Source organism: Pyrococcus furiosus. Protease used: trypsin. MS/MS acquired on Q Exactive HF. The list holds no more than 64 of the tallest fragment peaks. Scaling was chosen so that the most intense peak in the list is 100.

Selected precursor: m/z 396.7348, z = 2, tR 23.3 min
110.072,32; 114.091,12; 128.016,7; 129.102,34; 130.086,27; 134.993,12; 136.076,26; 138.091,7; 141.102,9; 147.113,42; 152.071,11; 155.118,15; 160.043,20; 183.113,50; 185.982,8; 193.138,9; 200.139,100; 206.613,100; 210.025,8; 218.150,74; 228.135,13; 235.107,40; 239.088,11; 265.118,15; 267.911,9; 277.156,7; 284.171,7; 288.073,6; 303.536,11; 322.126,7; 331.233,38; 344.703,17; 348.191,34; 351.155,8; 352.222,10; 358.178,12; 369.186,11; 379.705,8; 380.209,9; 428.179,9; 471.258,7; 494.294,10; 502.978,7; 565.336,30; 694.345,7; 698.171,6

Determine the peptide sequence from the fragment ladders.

Neutral mass 791.455 Da (precursor m/z 396.7348, 2+).

The y series is read from the C-terminus and starts from water plus a proton (19.018):
y1 147.113: +128.095 = K
y2 218.150: +71.037 = A
y3 331.233: +113.083 = L/I
y4 494.294: +163.061 = Y
y5 565.336: +71.042 = A
Gap from the last y ion to MH+: 227.13 = a gap (could be A + R, or L/I + N, or Q + V, in either order)

Combined: {227.13}AYLAK. These steps give only the mass of each gap. Mass does not tell L from I, so L stands for either.

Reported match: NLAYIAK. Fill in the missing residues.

NL weighs 227.127, for the gap of 227.13.
Calculated mass 791.454 Da; observed 791.455 Da.

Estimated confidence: secure
Annotation: [(129.10, "y1-H2O"), (130.09, "y1-NH3"), (136.08, "imm Y"), (147.11, "y1"), (200.14, "a2"), (218.15, "y2"), (228.14, "b2"), (331.23, "y3"), (348.19, "int LAY"), (494.29, "y4"), (565.34, "y5")]